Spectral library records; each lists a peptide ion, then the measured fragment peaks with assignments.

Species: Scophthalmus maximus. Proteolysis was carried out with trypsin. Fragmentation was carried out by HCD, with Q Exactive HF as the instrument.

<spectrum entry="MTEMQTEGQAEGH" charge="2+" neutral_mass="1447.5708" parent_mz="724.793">
<Mz>110.071 129.102 156.077 160.078 175.119 205.100 213.097 215.085 225.979 231.095 233.094 243.134 257.123 261.098 263.069 289.096 291.064 342.138 344.128 353.180 362.141 413.178 416.176 465.209 483.224 485.213 578.254 596.271 598.257 616.269 616.772 671.320 671.827 681.338 692.825 696.308 706.349 708.328 715.325 715.812 727.304 728.291 760.307 767.349 810.348 828.347 831.349 895.399 939.353 956.401 959.408 970.437 1024.451 1032.471 1069.479 1070.426 1087.450 1089.427 1095.485 1159.491 1216.489 1232.591 1317.520 1319.559</Mz>
<y>28 67 62 32 38 33 38 50 14 19 52 14 19 21 26 20 23 20 61 14 59 17 14 14 44 14 14 17 68 20 28 14 43 15 24 17 57 20 37 47 39 16 15 24 22 100 29 24 43 37 34 17 17 20 14 15 54 14 23 23 20 22 16 22</y>
<label>"immonium H" "" "y1+" "" "" "a2+" "y2+" "b2-H2O+" "" "internal TE" "b2+" "" "internal GQA" "" "" "" "" "y3+" "b3-H2O+" "" "b3+" "y4+" "internal QTEG" "" "" "" "" "" "y6+" "" "" "" "" "" "" "" "" "" "" "" "y7+" "" "" "" "y8-H2O+" "y8+" "" "" "" "y9+" "" "" "" "" "" "y10-NH3+" "y10+" "b10-H2O+" "" "" "y11+" "" "y12+" ""</label>
</spectrum>
Confidence: very strong

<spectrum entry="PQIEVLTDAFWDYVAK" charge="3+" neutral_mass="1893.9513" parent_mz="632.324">
<Mz>120.081 129.102 130.087 136.076 147.113 157.133 159.076 159.091 169.134 171.113 173.129 175.088 175.119 185.165 187.071 191.119 199.180 201.123 215.140 217.082 218.150 219.116 225.970 226.119 229.119 230.116 243.138 244.165 288.123 302.112 317.217 339.204 345.223 382.220 383.187 440.241 449.181 458.305 465.176 468.245 480.284 548.233 550.289 567.312 569.310 571.389 595.308 614.326 623.850 680.396 699.450 751.370 763.431 781.387 862.518 878.452 896.476 928.447 967.504 999.502 1000.494 1114.534 1115.521 1216.561</Mz>
<y>100 19 7 23 11 5 9 25 5 5 5 6 12 11 6 6 6 7 6 7 17 6 12 17 6 6 5 7 5 6 6 14 6 7 5 5 5 5 6 24 9 5 5 43 6 8 26 5 8 29 8 6 7 60 10 5 16 22 5 7 10 16 7 6</y>
<label>"immonium F" "y1-H2O+" "y1-NH3+" "immonium Y" "y1+" "" "internal DA-CO" "immonium W" "" "internal VA" "" "" "" "" "internal DA" "" "" "y2-NH3+" "internal LT" "internal TD" "y2+" "" "" "b2+" "internal EV" "" "" "" "" "internal WD" "y3+" "b3+" "" "" "" "" "internal FWD" "" "internal WDY" "b4+" "y4+" "" "b5-NH3+" "b5+" "" "" "y5+" "" "" "b6+" "" "" "b7-H2O+" "y6+" "" "b8-H2O+" "b8+" "y7+" "b9+" "y8+" "" "y9+" "" ""</label>
</spectrum>
Confidence: very strong